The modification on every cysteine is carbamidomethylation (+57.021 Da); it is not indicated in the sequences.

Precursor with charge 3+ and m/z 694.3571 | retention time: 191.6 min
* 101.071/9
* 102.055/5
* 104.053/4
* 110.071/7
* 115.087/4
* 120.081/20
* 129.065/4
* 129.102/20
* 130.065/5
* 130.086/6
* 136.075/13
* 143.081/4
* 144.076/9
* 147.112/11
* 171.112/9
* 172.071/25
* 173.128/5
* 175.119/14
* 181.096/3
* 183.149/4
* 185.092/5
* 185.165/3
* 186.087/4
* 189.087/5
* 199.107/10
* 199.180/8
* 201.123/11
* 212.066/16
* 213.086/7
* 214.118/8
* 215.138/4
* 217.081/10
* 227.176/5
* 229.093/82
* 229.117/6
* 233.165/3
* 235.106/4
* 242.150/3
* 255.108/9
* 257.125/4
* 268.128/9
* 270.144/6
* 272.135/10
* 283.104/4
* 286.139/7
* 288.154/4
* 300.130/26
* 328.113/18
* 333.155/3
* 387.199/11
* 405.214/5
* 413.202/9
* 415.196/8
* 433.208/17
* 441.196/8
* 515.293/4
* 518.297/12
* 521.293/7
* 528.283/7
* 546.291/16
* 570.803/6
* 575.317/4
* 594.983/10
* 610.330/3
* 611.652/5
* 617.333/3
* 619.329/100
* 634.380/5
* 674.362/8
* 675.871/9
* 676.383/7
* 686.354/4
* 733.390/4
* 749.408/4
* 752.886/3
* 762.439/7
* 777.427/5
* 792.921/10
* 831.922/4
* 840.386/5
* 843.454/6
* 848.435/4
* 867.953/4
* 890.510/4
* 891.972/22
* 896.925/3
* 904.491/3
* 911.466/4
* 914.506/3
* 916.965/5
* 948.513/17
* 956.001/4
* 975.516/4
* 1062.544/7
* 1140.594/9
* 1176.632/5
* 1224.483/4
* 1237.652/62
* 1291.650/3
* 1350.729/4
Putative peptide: (ac)-QGAPTSFLPPEASQLKPDR
Chance of being right: 0.99
Monoisotopic mass: 2080.0589 Da
Share of listed intensity explained: 39%
Bond coverage: 11 of 18
Residues whose order the peaks leave open: G2-A3, P4-T5, P10-E11, A12-L15, P17-D18
Peak assignments: 175.119 (y1+ +R), 387.199 (y3+ +PD), 515.293 (y4+ +K), 914.506 (y8+), 1140.594 (y10+ +PE), 570.803 (y10++), 1237.652 (y11+ +P), 619.329 (y11++), 1350.729 (y12+ +L), 675.871 (y12++), 749.408 (y13++ +F), 792.921 (y14++ +S), 891.972 (y16++ +PT), 594.983 (y16+++), 956.001 (y18++ +GA), 272.135 (y2-H2O+), 610.330 (y11-H2O++), 143.081 (a1+), 268.128 (int(PTS-H2O)), 270.144 (int(APT)), 286.139 (int(PTS)), 433.208 (int(PTSF)), 546.291 (int(PTSFL)), 101.071 (Q immonium), 102.055 (E immonium), 120.081 (F immonium)

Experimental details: Biological source: Homo sapiens. Digestion protease: trypsin. Spectra were acquired by HCD fragmentation.